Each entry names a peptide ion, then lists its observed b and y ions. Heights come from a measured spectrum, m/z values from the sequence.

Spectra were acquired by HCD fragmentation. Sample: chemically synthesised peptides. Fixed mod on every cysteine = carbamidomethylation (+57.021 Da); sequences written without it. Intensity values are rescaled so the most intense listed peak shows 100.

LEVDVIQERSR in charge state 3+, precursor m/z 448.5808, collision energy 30
175.119 3 y1
209.630 1 y3^2
243.134 19 b2
262.151 2 y2
338.180 2 y5^2
394.722 6 y6^2
418.252 3 y3
444.257 49 y7^2
457.229 1 b4
501.770 37 y8^2
547.295 1 y4
551.304 100 y9^2
556.298 1 b5
615.826 50 y10^2
675.353 2 y5
788.437 1 y6

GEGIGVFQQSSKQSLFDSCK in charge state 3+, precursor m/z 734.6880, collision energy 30
147.113 10 y1
187.071 19 b2
244.093 26 b3
307.143 6 y2
357.177 5 b4
394.175 12 y3
509.202 6 y4
600.290 3 y10^2
643.806 4 y11^2
656.271 9 y5
717.355 5 b14^2
769.355 5 y6
771.865 5 y13^2
845.399 48 y14^2
856.387 11 y7
894.933 20 y15^2
923.444 100 y16^2
979.986 11 y17^2
984.445 7 y8
1008.496 22 y18^2
1112.541 4 y9
1199.573 5 y10
1286.604 6 y11

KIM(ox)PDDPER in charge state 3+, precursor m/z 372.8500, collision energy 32
175.119 56 y1
195.114 6 b3^2
201.111 22 y3^2
242.186 6 b2
304.162 33 y2
389.222 30 b3
401.214 100 y3
486.274 3 b4
516.241 10 y4
601.301 5 b5
631.268 6 y5
716.328 3 b6

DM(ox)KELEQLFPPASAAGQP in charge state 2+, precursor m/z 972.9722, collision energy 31
116.071 8 y1
263.070 4 b2
301.151 2 y3
372.188 2 y4
391.165 3 b3
520.207 8 b4
575.776 2 b9^2
633.291 7 b5
698.347 10 y8
762.334 8 b6
795.400 100 y9
890.392 6 b7
942.468 2 y10
1003.477 11 b8
1150.545 37 b9

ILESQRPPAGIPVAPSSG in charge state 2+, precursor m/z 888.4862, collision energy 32
227.175 8 b2
250.103 11 y3
347.156 100 y4
418.193 33 y5
525.291 4 b10^2
581.833 5 b11^2
614.314 33 y7
630.359 6 b12^2
715.412 5 b14^2
727.398 24 y8
727.410 24 b6
807.454 5 b16^2
1049.563 27 y12
1049.574 27 b10
1162.658 93 b11
1205.664 8 y13
1358.779 31 b13
1420.754 3 y15
1429.816 82 b14

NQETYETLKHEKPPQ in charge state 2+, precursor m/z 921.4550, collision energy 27
243.109 8 b2
244.129 15 y2
341.182 100 y3
372.151 5 b3
469.277 8 y4
473.199 3 b4
598.320 4 y5
735.378 10 y6
735.883 3 y12^2
751.368 4 b12^2
765.305 3 b6
799.894 10 b13^2
800.404 8 y13^2
848.420 2 b14^2
863.473 7 y7
864.434 4 y14^2
976.557 4 y8
979.437 3 b8
1077.605 6 y9
1107.532 2 b9
1206.648 5 y10
1369.711 5 y11
1373.633 11 b11
1470.759 7 y12
1501.728 59 b12
1599.801 4 y13

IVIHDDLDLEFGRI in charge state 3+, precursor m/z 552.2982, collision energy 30
132.102 18 y1
213.160 8 b2
246.650 6 y4^2
288.203 4 y2
326.244 3 b3
345.224 35 y3
347.182 4 b6^2
461.237 10 b8^2
463.303 4 b4
492.293 100 y4
621.336 67 y5
665.325 7 y11^2
693.357 14 b6
734.420 21 y6
771.402 4 y13^2
806.441 5 b7
849.446 20 y7
921.468 85 b8
1034.552 12 b9
1163.594 6 b10

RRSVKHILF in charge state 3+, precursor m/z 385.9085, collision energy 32
166.086 65 y1
279.170 18 y2
314.206 13 b5^2
382.736 48 b6^2
439.278 100 b7^2
495.820 11 b8^2
499.310 7 b4
627.405 9 b5
764.464 9 b6

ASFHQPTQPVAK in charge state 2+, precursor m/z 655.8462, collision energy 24
147.113 12 y1
218.150 15 y2
414.271 20 y4
443.204 28 b4
497.741 4 b9^2
503.277 34 y9^2
571.262 72 b5
576.812 14 y10^2
582.793 4 b11^2
620.328 6 y11^2
740.430 100 y7
868.489 24 y8
897.421 21 b8
1005.548 4 y9
1093.542 15 b10
1164.580 12 b11